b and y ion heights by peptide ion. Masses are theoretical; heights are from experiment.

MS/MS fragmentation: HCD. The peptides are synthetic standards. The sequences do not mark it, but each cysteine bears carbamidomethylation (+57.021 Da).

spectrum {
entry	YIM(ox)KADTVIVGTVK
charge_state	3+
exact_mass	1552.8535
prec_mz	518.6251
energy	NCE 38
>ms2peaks
x 147.113; int 0.60; label y1,
x 246.181; int 0.48; label y2,
x 252.163; int 0.02; label y5++,
x 277.155; int 0.26; label b2,
x 308.705; int 0.02; label y6++,
x 347.229; int 0.21; label y3,
x 369.678; int 0.04; label b6++,
x 404.250; int 0.98; label y4,
x 420.202; int 0.04; label b7++,
x 424.190; int 0.21; label b3,
x 469.736; int 0.01; label b8++,
x 503.319; int 1.00; label y5,
x 552.285; int 0.05; label b4,
x 565.843; int 0.06; label y11++,
x 616.403; int 0.69; label y6,
x 623.322; int 0.07; label b5,
x 639.360; int 0.05; label y12++,
x 715.471; int 0.09; label y7,
x 738.349; int 0.09; label b6,
x 816.519; int 0.05; label y8,
x 839.397; int 0.10; label b7,
x 931.546; int 0.08; label y9,
x 938.465; int 0.08; label b8,
x 1002.583; int 0.10; label y10,
x 1051.549; int 0.01; label b9,
x 1130.678; int 0.04; label y11
}

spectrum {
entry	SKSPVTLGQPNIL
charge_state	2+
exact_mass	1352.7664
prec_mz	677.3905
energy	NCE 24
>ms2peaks
x 132.102; int 0.04; label y1,
x 216.134; int 0.28; label b2,
x 245.186; int 0.15; label y2,
x 303.166; int 0.13; label b3,
x 400.219; int 0.06; label b4,
x 449.753; int 0.02; label b9++,
x 456.282; int 1.00; label y4,
x 498.280; int 0.04; label b10++,
x 499.287; int 0.28; label b5,
x 555.301; int 0.43; label b11++,
x 584.340; int 0.04; label y5,
x 600.335; int 0.17; label b6,
x 611.843; int 0.78; label b12++,
x 641.362; int 0.17; label y6,
x 713.419; int 0.52; label b7,
x 754.446; int 0.13; label y7,
x 770.441; int 0.07; label b8,
x 855.493; int 0.17; label y8,
x 898.499; int 0.67; label b9,
x 1051.615; int 0.09; label y10,
x 1109.595; int 0.28; label b11,
x 1138.647; int 0.11; label y11,
x 1222.679; int 0.04; label b12
}

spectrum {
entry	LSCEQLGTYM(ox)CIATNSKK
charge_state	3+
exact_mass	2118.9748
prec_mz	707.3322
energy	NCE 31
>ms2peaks
x 147.113; int 0.19; label y1,
x 201.123; int 0.32; label b2,
x 275.208; int 0.09; label y2,
x 361.154; int 0.07; label b3,
x 362.240; int 0.16; label y3,
x 461.245; int 0.08; label y8++,
x 476.283; int 0.19; label y4,
x 490.197; int 0.07; label b4,
x 534.762; int 0.20; label y9++,
x 577.330; int 0.39; label y5,
x 616.294; int 0.30; label y10++,
x 618.255; int 0.27; label b5,
x 648.367; int 1.00; label y6,
x 666.818; int 0.15; label y11++,
x 695.329; int 0.70; label y12++,
x 731.339; int 0.12; label b6,
x 751.871; int 0.52; label y13++,
x 761.452; int 0.39; label y7,
x 788.361; int 0.05; label b7,
x 815.900; int 0.30; label y14++,
x 880.421; int 0.27; label y15++,
x 889.408; int 0.06; label b8,
x 921.482; int 0.69; label y8,
x 960.437; int 0.34; label y16++,
x 1003.953; int 0.49; label y17++,
x 1052.472; int 0.06; label b9,
x 1068.518; int 0.25; label y9,
x 1231.581; int 0.17; label y10,
x 1332.629; int 0.10; label y11,
x 1389.650; int 0.38; label y12,
x 1502.734; int 0.10; label y13
}

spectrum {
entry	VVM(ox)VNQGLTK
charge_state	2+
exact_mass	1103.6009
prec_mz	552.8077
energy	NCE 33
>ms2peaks
x 147.113; int 0.22; label y1,
x 199.144; int 0.80; label b2,
x 248.160; int 0.39; label y2,
x 346.180; int 0.60; label b3,
x 361.245; int 0.09; label y3,
x 418.266; int 0.42; label y4,
x 453.739; int 0.24; label y8++,
x 503.273; int 0.19; label y9++,
x 546.325; int 0.23; label y5,
x 559.291; int 0.02; label b5,
x 660.367; int 0.93; label y6,
x 744.371; int 0.02; label b7,
x 759.436; int 1.00; label y7,
x 906.471; int 0.97; label y8,
x 1005.540; int 0.09; label y9
}

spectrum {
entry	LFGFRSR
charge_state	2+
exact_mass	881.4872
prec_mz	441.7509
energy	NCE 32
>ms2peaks
x 175.119; int 0.32; label y1,
x 261.160; int 0.24; label b2,
x 262.151; int 0.16; label y2,
x 283.164; int 0.04; label y4++,
x 311.675; int 0.28; label y5++,
x 318.181; int 0.10; label b3,
x 385.209; int 1.00; label y6++,
x 418.252; int 0.04; label y3,
x 465.250; int 0.04; label b4,
x 565.320; int 0.06; label y4,
x 621.351; int 0.10; label b5,
x 622.342; int 0.66; label y5,
x 708.383; int 0.08; label b6,
x 769.410; int 0.32; label y6
}